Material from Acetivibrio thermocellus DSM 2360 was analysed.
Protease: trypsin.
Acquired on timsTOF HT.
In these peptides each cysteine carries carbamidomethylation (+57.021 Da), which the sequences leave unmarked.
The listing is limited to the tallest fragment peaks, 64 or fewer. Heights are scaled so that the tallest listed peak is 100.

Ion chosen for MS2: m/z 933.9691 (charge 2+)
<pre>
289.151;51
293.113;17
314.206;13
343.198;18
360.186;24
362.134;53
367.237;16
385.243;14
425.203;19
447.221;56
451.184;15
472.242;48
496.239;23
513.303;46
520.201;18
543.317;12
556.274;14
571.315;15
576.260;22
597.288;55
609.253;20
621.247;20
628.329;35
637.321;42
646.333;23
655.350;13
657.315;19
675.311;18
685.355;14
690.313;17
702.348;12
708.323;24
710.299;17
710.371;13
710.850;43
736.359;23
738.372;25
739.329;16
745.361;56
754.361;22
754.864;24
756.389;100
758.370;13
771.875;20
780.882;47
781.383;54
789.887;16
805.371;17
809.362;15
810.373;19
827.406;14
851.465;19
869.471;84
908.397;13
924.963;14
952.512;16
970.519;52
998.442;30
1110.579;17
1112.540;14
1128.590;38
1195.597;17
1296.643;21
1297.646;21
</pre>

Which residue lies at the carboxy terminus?
Lysine (K).

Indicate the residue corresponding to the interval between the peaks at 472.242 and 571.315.
With a residue mass of 99.068, valine (V) matches the gap of 99.073.

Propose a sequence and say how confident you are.
TLQEVTGNNSIITADYK
P(correct): 99%

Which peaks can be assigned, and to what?
  425.20 y3
  496.24 y4
  597.29 y5
  710.37 y6
  1195.60 y11
  1296.64 y12
  343.20 b3
  472.24 b4
  571.32 b5
  754.36 y14-NH3 2+
  543.32 a5
  924.96 precursor-H2O 2+
  754.86 y14-NH3 2+ isotope
  1297.65 y12 isotope

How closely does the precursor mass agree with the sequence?
The m/z calculates to 933.9758, so the error is -7.2 ppm.

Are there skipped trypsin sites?
No site was missed.

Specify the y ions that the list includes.
y3, y4, y5, y6, y11 and y12.

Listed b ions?
b3, b4 and b5.